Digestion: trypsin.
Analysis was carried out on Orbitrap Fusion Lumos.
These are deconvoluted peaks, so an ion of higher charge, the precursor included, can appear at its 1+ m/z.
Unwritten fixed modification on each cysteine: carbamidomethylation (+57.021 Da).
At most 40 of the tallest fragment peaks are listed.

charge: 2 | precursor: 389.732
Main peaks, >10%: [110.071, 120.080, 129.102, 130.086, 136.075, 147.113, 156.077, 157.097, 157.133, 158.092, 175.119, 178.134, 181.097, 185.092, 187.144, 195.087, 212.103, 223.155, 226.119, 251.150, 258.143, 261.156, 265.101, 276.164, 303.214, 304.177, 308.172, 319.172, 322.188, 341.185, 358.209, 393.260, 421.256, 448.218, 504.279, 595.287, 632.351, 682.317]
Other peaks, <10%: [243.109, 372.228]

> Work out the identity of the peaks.
147.113 [y1], 261.156 [y2], 358.209 [y3], 251.150 [b2], 322.188 [b3], 421.256 [b4], 632.351 [b6], 129.102 [y1-H2O], 130.086 [y1-NH3], 341.185 [y3-NH3], 304.177 [b3-H2O], 223.155 [a2], 393.260 [a4], 212.103 [int PN], 110.071 [immonium H]

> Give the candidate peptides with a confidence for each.
- HLAVPNK (98%)

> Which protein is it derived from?
GTP-binding protein 4 (Gtpbp4, Q99ME9), residues 361 to 367.

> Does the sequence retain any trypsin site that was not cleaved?
There are none.